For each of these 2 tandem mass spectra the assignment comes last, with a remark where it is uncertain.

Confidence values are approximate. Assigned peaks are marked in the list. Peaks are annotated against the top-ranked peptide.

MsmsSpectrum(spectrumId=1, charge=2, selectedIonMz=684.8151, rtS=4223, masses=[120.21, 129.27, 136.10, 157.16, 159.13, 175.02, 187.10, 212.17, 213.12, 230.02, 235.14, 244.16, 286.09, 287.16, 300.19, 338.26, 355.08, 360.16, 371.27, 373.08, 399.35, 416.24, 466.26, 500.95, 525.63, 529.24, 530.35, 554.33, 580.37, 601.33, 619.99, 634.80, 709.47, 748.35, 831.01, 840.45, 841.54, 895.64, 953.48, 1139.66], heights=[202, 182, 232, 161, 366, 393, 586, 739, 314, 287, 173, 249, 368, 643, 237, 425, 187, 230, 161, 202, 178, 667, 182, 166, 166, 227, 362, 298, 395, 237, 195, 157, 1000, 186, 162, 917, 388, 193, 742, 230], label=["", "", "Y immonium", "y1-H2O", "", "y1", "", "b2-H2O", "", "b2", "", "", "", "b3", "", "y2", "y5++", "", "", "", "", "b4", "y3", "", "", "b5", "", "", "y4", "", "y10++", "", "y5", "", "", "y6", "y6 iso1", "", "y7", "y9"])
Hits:
1. (carb)-SVGELMENQYR - 90%
Molecular formula: C56H89N17O21S
Calculated mass: 1367.6140 Da
Matched intensity: 60%
Species: Methylorubrum extorquens
Measured neutral mass: 1367.616 Da

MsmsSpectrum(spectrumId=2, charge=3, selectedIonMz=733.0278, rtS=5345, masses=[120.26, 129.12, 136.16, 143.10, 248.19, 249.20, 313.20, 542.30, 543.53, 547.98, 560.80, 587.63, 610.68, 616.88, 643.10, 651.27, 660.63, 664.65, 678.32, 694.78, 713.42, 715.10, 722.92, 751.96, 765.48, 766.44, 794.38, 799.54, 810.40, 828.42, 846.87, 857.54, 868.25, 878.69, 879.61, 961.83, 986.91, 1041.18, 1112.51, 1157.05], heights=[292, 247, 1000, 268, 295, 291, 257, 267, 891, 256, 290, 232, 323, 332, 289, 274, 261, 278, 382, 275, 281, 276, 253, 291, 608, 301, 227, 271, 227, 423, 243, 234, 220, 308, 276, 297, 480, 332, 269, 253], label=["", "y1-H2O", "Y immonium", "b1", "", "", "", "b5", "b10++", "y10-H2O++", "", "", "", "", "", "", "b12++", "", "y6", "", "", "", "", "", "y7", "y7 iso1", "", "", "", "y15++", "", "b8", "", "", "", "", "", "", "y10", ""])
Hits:
1. (carb)-VKDGVVTDEVAYLSAMEEAK - 75%
Measured neutral mass: 2196.062 Da

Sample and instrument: The sample is from Methylorubrum extorquens PA1. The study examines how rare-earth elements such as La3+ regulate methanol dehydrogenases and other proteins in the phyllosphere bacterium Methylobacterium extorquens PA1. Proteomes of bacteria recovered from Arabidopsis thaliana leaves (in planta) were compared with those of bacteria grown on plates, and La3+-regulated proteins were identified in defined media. Experimental condition: strain: PA1; material: bacterial cells. Enzyme used for proteolysis: trypsin. MS/MS on Orbitrap Fusion, fragmentation by HCD. MS2 resolution: low (0.5 m/z tolerance).